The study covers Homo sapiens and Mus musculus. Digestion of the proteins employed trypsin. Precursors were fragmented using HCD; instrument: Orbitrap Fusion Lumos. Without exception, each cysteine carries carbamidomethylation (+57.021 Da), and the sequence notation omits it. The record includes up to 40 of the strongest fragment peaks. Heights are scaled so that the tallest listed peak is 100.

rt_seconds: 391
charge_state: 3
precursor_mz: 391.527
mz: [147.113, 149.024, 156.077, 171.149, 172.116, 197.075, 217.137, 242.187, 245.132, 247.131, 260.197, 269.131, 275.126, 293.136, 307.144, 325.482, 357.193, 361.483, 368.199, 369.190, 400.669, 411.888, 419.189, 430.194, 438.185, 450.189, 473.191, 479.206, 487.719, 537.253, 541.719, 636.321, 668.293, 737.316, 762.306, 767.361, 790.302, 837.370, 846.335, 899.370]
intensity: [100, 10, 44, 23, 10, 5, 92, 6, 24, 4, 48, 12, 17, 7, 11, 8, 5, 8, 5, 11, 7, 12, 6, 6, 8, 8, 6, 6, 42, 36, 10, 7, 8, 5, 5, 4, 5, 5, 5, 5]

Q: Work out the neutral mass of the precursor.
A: 1171.559 Da = 3 × (m/z − 1.00728).

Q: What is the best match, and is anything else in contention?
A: VVHRQDMCK (very strong)

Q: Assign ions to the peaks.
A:
mz,ion
147.11,y1
487.72,y7^2
537.25,y8^2
171.15,a2
307.14,y2
438.19,y3
325.48,y7^3
419.19,y6^2
479.21,y7-17^2
837.37,y6
368.20,b6^2